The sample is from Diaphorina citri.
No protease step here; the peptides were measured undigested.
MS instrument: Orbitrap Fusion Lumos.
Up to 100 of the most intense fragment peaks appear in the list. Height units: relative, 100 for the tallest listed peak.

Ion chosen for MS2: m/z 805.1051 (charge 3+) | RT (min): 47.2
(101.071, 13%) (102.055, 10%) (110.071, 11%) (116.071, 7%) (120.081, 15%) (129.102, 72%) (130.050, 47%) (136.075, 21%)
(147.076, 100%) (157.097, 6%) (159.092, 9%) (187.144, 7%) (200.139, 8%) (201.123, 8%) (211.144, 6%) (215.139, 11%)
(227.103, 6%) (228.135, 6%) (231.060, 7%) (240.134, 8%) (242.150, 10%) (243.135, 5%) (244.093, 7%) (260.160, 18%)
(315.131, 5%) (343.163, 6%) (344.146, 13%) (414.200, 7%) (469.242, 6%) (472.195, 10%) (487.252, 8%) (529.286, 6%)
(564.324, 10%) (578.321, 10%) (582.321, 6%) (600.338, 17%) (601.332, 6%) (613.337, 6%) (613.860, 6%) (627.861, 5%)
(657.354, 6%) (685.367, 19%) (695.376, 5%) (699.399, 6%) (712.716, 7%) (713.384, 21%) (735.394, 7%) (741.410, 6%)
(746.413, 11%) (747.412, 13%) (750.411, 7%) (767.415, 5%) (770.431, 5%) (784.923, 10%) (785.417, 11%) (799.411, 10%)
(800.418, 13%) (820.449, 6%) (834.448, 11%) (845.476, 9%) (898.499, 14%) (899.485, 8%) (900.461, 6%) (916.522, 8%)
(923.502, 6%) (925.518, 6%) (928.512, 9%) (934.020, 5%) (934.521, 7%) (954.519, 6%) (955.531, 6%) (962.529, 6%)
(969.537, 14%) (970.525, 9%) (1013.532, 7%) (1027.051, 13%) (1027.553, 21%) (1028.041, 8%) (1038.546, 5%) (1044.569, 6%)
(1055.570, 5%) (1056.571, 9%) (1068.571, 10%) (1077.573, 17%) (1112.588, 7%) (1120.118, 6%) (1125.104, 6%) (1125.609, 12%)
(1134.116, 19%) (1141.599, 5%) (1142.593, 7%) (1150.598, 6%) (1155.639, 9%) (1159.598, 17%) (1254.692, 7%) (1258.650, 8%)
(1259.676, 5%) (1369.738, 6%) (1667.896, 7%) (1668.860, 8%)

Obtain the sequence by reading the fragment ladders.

Charge 3+ and m/z 805.1051 put the neutral mass of the precursor at 2412.293 Da.

From the C-terminus, the y series, with water plus one proton (19.018) as its origin:
y1 147.076: +128.058 = Q
y2 260.160: +113.084 = L/I
y? 746.413: +486.253 = unidentified residues
y? 845.476: +99.063 = V
y? 916.522: +71.046 = A
y? 1044.569: +128.047 = Q
y? 1159.598: +115.029 = D
y? 1258.650: +99.052 = V
How far from the last y ion to MH+? 1154.65 = unidentified residues

Beginning at a proton (1.007), read the b ions from the N-terminus:
b2 231.060: +230.053 = a gap consistent with D + D
b3 344.146: +113.086 = L/I
b? 713.384: +369.238 = unidentified residues
b? 800.418: +87.034 = S
b? 928.512: +128.094 = K
b? 1056.571: +128.059 = Q
b? 1155.639: +99.068 = V
b? 1254.692: +99.053 = V
b? 1369.738: +115.046 = D
b? 1667.896: +298.158 = unidentified residues

These steps get as far as (230.053 Da)L(369.238 Da)SKQVVDQAV(486.253 Da)LQ, leaving the gaps open. Any L could be I.

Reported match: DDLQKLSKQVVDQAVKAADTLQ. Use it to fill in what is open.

DD accounts for the 230.053 gap (calc. 230.054).
QKL accounts for the 369.238 gap (calc. 369.238).
KAADT accounts for the 486.253 gap (calc. 486.244).
Calculated mass 2412.286 Da; observed 2412.293 Da.

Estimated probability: 99%
Assignments:
101.071	immonium Q
130.050	y1-NH3
147.076	y1
187.144	int(TL-CO)
200.139	int(KA)
201.123	int(LS)
215.139	int(TL)
228.135	int(QV)
231.060	b2
242.150	y2-H2O
243.135	y2-NH3
244.093	int(DQ)
260.160	y2
315.131	int(DQA)
343.163	int(VDQ)
344.146	b3
414.200	int(VDQA)
578.321	b10 2+
627.861	b11 2+
685.367	b12 2+
695.376	b6-H2O
713.384	b6
746.413	y7
784.923	b14 2+
800.418	b7
834.448	b15 2+
845.476	y8
898.499	b16 2+
899.485	y9-NH3
916.522	y9
925.518	b17-NH3 2+
928.512	b8
934.020	b17 2+
934.521	b17 2+ 13C
969.537	b18 2+
1027.051	b19 2+
1027.553	y10-NH3
1038.546	b9-H2O
1044.569	y10
1056.571	b9
1068.571	b20-H2O 2+
1077.573	b20 2+
1125.104	b21-H2O 2+
1125.609	b21-NH3 2+
1134.116	b21 2+
1141.599	y11-H2O
1142.593	y11-H2O 13C
1155.639	b10
1159.598	y11
1254.692	b11
1258.650	y12
1369.738	b12
1667.896	b15